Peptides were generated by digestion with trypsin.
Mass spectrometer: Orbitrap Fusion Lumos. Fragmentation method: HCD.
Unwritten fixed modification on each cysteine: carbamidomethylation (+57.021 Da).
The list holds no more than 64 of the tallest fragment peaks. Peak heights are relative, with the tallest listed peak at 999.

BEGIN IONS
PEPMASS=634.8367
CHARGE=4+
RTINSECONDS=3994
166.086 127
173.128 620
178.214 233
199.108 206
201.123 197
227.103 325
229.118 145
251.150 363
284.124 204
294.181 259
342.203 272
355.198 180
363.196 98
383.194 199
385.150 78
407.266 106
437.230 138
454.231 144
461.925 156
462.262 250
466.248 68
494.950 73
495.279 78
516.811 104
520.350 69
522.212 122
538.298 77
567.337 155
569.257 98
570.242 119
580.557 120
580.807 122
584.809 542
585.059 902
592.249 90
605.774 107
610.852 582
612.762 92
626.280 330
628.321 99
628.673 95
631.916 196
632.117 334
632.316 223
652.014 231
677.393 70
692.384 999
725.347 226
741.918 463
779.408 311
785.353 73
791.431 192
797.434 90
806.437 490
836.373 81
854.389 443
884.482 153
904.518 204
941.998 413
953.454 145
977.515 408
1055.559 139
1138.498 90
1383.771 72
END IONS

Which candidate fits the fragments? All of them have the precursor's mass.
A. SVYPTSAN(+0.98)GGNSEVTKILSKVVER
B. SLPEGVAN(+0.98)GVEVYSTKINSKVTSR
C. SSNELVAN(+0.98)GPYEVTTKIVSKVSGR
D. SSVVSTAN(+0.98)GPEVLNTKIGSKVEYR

SLPEGVAN(+0.98)GVEVYSTKINSKVTSR, listed as B. Number of matched b and y ions: 0 for A, 21 for B, 0 for C and 1 for D.

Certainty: 0.99
Matched peaks:
173.128  a2
199.108  int PE-CO
201.123  b2
227.103  int PE
229.118  int VE
284.124  int PEG
363.196  y3
383.194  int PEGV
454.231  int PEGVA
461.925  y12³⁺
462.262  y4
494.950  y13³⁺
516.811  y9²⁺
567.337  y10²⁺
569.257  int PEGVAN(+0.98)
584.809  y22⁴⁺
585.059  y22⁴⁺ isotope
610.852  y11²⁺
652.014  y18³⁺
677.393  y6
692.384  y12²⁺
741.918  y13²⁺
779.408  y22³⁺
791.431  y7
797.434  y14-H2O²⁺
806.437  y14²⁺
884.482  y16²⁺
904.518  y8
941.998  y17²⁺
977.515  y18²⁺
1055.559  y20²⁺
1383.771  y12